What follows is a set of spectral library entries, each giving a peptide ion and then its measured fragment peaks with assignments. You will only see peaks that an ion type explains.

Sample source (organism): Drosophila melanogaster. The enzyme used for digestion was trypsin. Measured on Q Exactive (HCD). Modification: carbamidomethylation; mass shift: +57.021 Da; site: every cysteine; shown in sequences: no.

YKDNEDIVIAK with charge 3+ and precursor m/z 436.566
102.055	159 = Imm-E
129.102	819 = y1-H2O+
130.086	263 = y1-NH3+
136.076	999 = Imm-Y
147.113	571 = y1+
200.140	123 = y2-H2O+
201.123	240 = y2-NH3+
218.150	600 = y2+
292.166	72 = b2+
328.188	73 = int DIV
331.234	246 = y3+
430.303	195 = y4+
765.303	56 = b6+
Probability correct: 99%

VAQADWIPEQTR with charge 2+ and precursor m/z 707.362
101.071	292 = Imm-Q
143.118	123 = a2+
159.092	166 = Imm-W
171.113	118 = b2+
175.119	174 = y1+
200.103	184 = int AQ
227.103	50 = int PE
271.140	46 = int AQA
299.171	124 = b3+
302.114	50 = int DW
315.129	97 = int QAD
355.163	84 = int PEQ
373.149	74 = int ADW
386.167	51 = int AQAD
387.198	44 = y3-NH3+
404.225	112 = y3+
613.297	160 = y5-NH3+
630.321	999 = y5+
743.405	224 = y6+
929.481	340 = y7+
1044.514	179 = y8+
1115.545	190 = y9+
Probability correct: 99%

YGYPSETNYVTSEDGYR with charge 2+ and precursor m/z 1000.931
136.076	999 = Imm-Y
157.097	155 = int PS-CO
158.093	75 = y1-NH3+
167.082	177 = int PS-H2O
175.119	328 = y1+
185.092	142 = int PS
193.097	80 = a2+
221.092	83 = b2+
296.122	107 = int PSE-H2O
314.135	215 = int PSE
395.203	548 = y3+
510.234	74 = y4+
726.301	95 = y6+
827.359	189 = y7+
926.425	185 = y8+
1089.484	118 = y9+
1203.525	79 = y10+
1304.571	105 = y11+
Probability correct: 99%

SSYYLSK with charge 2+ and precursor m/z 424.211
101.108	25 = Imm-K
129.102	308 = y1-H2O+
130.086	155 = y1-NH3+
136.076	999 = Imm-Y
147.076	333 = a2+
147.113	255 = y1+
173.128	543 = int LS-CO
175.071	96 = b2+
201.123	105 = int LS
216.134	120 = y2-H2O+
223.107	161 = int SY-CO
234.145	437 = y2+
249.159	94 = int YL-CO
251.102	75 = int SY
277.155	65 = int YL
299.138	273 = int YY-CO
320.123	45 = b3-H2O+
327.134	138 = int YY
347.228	163 = y3+
414.165	38 = int SYY
510.291	111 = y4+
673.357	31 = y5+
Probability correct: 90%

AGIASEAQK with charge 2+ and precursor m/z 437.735
101.072	299 = a2+
102.055	147 = Imm-E
129.066	317 = b2+
129.103	519 = y1-H2O+
130.087	235 = y1-NH3+
147.113	350 = y1+
242.151	313 = b3+
257.161	326 = y2-H2O+
258.145	537 = y2-NH3+
270.110	366 = int ASE-H2O
275.171	266 = y2+
288.119	417 = int ASE
346.210	504 = y3+
359.157	297 = int ASEA
475.252	142 = y4+
562.284	530 = y5+
616.300	117 = y6-NH3+
633.322	999 = y6+
Probability correct: 99%